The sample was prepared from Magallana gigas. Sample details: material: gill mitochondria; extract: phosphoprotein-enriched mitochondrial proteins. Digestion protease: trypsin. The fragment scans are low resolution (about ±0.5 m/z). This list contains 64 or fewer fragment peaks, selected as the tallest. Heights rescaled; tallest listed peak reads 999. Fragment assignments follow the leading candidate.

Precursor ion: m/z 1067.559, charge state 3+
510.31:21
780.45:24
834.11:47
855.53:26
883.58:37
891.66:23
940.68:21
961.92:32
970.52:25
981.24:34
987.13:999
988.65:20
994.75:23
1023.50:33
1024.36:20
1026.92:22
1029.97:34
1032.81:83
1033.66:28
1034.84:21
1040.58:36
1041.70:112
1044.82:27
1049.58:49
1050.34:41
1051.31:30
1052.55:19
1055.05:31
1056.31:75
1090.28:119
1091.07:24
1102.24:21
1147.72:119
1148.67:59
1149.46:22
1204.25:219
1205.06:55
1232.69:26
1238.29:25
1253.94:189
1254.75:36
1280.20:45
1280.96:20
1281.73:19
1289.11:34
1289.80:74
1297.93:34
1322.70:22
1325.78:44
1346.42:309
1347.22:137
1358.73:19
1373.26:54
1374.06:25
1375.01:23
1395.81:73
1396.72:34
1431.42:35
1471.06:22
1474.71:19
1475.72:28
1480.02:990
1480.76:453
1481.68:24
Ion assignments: 510.31 = b5, 834.11 = y15 2+, 855.53 = y9, 883.58 = y16 2+, 970.52 = y10, 987.13 = y28 3+, 1090.28 = y20 2+, 1147.72 = y21 2+, 1204.25 = y22 2+, 1232.69 = y12, 1253.94 = y23 2+, 1322.70 = b13, 1346.42 = y25 2+, 1395.81 = y26 2+, 1431.42 = y27 2+, 1480.02 = y28 2+
Peptide matches: {"NQPAVNAVIDGNEIVYRDYVDISVAVAAPK": "99%"}
Modifications: none | Elemental formula: C142H226N38O46 | Theoretical neutral mass: 3199.6513 Da | Share of listed intensity explained: 60% | Bond coverage: 14 of 29 | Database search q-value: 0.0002 | Residues the ladder does not order: N1-Q2, N6-A7, G11-E13, Y16-D18, Y19-V20, I22-K30